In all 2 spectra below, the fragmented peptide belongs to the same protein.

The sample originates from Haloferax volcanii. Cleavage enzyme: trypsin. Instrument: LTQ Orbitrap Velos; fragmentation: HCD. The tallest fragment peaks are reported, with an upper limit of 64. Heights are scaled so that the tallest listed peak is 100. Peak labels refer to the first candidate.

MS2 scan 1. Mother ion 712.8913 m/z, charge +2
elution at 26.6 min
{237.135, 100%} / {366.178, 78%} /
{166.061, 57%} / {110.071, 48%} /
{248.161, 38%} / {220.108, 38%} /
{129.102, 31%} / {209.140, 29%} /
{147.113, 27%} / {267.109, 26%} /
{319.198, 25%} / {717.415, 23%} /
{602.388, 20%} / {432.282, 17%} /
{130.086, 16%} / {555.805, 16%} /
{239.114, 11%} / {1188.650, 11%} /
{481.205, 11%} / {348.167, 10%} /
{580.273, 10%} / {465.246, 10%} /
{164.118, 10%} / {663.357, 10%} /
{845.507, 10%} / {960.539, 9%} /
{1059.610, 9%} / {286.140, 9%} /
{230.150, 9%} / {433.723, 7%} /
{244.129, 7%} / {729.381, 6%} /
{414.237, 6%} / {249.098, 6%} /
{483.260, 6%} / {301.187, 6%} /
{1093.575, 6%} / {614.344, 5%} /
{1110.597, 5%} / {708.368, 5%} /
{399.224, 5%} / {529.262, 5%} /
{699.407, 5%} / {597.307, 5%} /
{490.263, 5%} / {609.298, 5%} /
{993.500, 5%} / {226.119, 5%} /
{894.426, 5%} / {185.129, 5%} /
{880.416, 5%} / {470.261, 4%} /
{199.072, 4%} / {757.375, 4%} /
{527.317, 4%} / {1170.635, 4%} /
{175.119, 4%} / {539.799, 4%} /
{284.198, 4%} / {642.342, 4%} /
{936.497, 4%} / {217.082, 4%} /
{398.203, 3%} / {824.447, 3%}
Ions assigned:
ion	m/z
y1	147.113
y2	248.161
y3	319.198
y4	432.282
y6	602.388
y7	717.415
y8	845.507
y9	960.539
y10	1059.610
y11	1188.650
y12^2	663.357
b2	237.135
b3	366.178
b4	465.246
b5	580.273
b6	708.368
b8	880.416
b9	993.500
y1-H2O	129.102
y1-NH3	130.086
y2-H2O	230.150
y3-H2O	301.187
y7-H2O	699.407
y11-H2O	1170.635
b3-H2O	348.167
a2	209.140
internal-LA	185.129
internal-HE-CO	239.114
internal-DK	244.129
internal-HE-H2O	249.098
internal-HE	267.109
internal-GIL	284.198
internal-N[Deamidated]GI	286.140
internal-N[Deamidated]GIL	399.224
internal-KN[Deamidated]GI	414.237
internal-HEVD	481.205
imm H	110.071
Proposed peptides:
#1 VHEVDKN[Deamidated]GILATK, very strong

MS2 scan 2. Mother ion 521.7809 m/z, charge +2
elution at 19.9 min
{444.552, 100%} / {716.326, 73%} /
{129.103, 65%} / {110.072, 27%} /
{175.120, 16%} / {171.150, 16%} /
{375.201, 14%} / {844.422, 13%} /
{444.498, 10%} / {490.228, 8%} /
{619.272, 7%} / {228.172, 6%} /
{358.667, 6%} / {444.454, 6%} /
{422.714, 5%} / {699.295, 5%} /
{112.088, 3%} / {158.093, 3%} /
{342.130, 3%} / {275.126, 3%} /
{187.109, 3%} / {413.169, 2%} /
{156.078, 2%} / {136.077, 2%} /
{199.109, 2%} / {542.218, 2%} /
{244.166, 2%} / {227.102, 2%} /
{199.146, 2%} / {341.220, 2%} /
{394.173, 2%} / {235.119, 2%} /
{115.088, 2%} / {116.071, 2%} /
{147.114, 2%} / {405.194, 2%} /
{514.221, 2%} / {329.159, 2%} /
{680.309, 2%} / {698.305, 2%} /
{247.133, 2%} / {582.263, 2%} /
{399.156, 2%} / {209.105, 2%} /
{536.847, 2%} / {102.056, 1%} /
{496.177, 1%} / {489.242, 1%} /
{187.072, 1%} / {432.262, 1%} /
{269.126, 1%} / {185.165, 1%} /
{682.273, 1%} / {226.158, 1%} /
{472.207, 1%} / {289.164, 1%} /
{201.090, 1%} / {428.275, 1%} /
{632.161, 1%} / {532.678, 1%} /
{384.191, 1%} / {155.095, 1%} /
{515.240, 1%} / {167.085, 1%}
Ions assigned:
ion	m/z
y1	175.120
y3	375.201
y4	490.228
y5	619.272
y6	716.326
y6^2	358.667
y7	844.422
y7^2	422.714
b2	199.146
y1-NH3	158.093
y6-NH3	699.295
a2	171.150
internal-PED	342.130
internal-PEDA	413.169
imm E	102.056
imm R-NH3	112.088
Proposed peptides:
#1 VVKPEDAER, very strong

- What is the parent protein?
  Putative nickel insertion protein (larC, A0A8T5C467).

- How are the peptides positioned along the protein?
  VHEVDKNGILATK (44-56), VVKPEDAER (391-399).

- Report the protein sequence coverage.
  Coverage 4% (22/493 residues).